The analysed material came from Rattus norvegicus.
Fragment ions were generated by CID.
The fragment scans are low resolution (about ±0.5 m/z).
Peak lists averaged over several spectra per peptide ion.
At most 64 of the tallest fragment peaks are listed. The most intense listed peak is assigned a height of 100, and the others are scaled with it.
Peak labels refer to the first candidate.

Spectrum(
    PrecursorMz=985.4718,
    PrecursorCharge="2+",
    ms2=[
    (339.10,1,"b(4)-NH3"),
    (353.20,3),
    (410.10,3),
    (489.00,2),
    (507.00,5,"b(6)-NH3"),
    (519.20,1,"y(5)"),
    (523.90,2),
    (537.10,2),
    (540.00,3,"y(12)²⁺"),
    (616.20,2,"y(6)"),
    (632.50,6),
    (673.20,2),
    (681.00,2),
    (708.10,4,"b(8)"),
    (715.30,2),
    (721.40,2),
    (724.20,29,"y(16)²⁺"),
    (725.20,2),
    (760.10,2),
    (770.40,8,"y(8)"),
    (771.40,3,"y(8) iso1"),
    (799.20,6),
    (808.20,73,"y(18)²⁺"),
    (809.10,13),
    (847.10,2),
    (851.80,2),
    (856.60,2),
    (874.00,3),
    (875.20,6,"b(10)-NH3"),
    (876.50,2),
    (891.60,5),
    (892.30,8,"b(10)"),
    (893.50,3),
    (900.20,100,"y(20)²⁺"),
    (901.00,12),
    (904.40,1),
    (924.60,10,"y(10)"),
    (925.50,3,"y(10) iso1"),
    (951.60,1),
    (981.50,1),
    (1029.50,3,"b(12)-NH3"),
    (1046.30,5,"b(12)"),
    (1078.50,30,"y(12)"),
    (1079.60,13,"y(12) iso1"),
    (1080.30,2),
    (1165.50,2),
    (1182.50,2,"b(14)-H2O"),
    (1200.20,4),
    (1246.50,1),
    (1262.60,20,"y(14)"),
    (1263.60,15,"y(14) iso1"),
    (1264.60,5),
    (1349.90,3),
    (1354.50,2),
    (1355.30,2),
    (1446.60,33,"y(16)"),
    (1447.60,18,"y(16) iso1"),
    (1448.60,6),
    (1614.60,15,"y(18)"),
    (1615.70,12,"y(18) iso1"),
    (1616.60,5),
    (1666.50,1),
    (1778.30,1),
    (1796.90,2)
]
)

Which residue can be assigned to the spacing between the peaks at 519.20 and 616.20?
Here the gap is 97.00, a match for proline (P) with its residue mass of 97.05.

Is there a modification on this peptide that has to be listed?
No.

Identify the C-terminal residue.
R, arginine.

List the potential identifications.
GNPSPAPSPSPGPGPGPGASER, almost certain, 99%

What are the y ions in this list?
y5, y6, y8, y10, y12, y14, y16, y18 and y20.